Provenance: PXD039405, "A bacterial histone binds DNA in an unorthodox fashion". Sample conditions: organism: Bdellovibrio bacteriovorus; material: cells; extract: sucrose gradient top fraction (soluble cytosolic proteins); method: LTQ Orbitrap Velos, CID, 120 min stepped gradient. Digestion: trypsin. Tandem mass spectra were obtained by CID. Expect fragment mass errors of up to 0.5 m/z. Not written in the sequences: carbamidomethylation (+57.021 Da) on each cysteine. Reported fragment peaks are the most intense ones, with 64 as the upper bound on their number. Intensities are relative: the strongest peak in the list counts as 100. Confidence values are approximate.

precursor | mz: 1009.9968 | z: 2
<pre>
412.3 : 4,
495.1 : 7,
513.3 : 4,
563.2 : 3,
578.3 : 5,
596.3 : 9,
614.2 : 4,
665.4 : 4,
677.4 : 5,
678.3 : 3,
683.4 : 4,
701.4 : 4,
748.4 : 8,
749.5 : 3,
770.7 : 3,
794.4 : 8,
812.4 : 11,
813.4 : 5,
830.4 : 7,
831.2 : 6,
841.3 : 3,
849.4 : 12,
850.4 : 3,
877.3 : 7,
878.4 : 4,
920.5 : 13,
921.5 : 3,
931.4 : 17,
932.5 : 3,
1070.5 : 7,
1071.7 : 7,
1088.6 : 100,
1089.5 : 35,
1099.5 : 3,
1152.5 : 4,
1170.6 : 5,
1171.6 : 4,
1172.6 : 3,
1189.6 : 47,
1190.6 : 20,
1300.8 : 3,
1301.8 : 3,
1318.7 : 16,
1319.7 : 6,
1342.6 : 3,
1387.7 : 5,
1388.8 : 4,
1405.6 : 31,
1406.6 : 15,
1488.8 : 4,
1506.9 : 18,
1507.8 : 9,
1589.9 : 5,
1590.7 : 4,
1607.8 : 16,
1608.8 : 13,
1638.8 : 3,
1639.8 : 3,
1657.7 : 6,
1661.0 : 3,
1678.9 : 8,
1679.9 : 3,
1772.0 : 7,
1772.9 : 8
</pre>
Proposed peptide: PATAATTSETPAATANTVDTK [almost certain, 99%]
Mods: none
Formula: C83H139N23O35
Calculated mass: 2017.9804 Da
Mass error: -0.7 ppm
Matched intensity: 86%
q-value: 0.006
Protein match: Membrane protein insertase YidC (yidC, Q6MGL3)
Location: 53-73
Organism: Bdellovibrio bacteriovorus
Order not shown by the fragments: P1-A4, P11-A12, T17-D19, T20-K21
Peak identities: 563.2: y5, 677.4: y6, 748.4: y7, 849.4: y8, 920.5: y9, 1088.6: y11, 1189.6: y12, 1318.7: y13, 1405.6: y14, 1506.9: y15, 1607.8: y16, 1678.9: y17, 412.3: b5, 513.3: b6, 614.2: b7, 701.4: b8, 830.4: b9, 931.4: b10, 1099.5: b12, 1170.6: b13, 1342.6: b15, 1772.0: b19, 1070.5: y11-H2O, 1300.8: y13-H2O, 1387.7: y14-H2O, 1488.8: y15-H2O, 1589.9: y16-H2O, 1661.0: y17-H2O, 596.3: b7-H2O, 683.4: b8-H2O, 812.4: b9-H2O, 1638.8: b18-H2O, 749.5: y7 iso1, 850.4: y8 iso1, 921.5: y9 iso1, 932.5: b10 iso1, 1089.5: y11 iso1, 1190.6: y12 iso1, 1301.8: y13-H2O iso1, 1319.7: y13 iso1, 1388.8: y14-H2O iso1, 1406.6: y14 iso1, 1507.8: y15 iso1, 1608.8: y16 iso1, 1679.9: y17 iso1, 1772.9: b19 iso1